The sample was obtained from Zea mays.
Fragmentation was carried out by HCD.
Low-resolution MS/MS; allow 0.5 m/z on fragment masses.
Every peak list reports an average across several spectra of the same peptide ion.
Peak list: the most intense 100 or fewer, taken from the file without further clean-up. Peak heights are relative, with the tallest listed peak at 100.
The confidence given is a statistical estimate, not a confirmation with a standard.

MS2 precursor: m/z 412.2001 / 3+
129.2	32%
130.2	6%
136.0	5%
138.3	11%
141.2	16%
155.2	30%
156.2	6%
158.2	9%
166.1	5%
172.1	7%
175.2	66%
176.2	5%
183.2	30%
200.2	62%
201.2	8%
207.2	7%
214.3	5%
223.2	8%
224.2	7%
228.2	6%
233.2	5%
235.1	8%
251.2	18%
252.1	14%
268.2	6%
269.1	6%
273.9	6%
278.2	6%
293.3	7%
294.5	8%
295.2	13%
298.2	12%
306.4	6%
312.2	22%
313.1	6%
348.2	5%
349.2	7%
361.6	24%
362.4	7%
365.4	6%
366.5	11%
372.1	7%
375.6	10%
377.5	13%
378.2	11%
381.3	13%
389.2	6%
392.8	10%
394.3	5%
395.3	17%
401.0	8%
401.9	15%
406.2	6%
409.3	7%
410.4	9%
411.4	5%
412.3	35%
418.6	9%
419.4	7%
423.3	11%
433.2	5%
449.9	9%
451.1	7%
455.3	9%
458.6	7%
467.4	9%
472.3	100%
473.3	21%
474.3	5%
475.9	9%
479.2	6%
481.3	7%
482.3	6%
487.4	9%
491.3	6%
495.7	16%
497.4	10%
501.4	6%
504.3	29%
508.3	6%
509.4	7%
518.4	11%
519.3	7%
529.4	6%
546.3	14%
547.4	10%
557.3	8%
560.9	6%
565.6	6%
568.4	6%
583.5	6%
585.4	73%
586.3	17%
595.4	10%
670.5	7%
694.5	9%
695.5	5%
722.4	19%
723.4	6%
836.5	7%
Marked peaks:
175.2 y1+
312.2 y2+
472.3 y3+
585.4 y4+
722.4 y5+
836.5 y6+
475.9 y7++
504.3 y8++
560.9 y9++
228.2 b2+
158.2 y1-NH3+
455.3 y3-NH3+
568.4 y4-NH3+
268.2 b3-NH3+
381.3 b4-H2O+
200.2 a2+
473.3 y3+ M+1
586.3 y4+ M+1
723.4 y5+ M+1
Plausible peptides:
  NLGNNHIC[+57.0215]HR | firm
Theoretical neutral mass: 1233.5785 Da
Explained intensity: 38%
Order taken from the database: none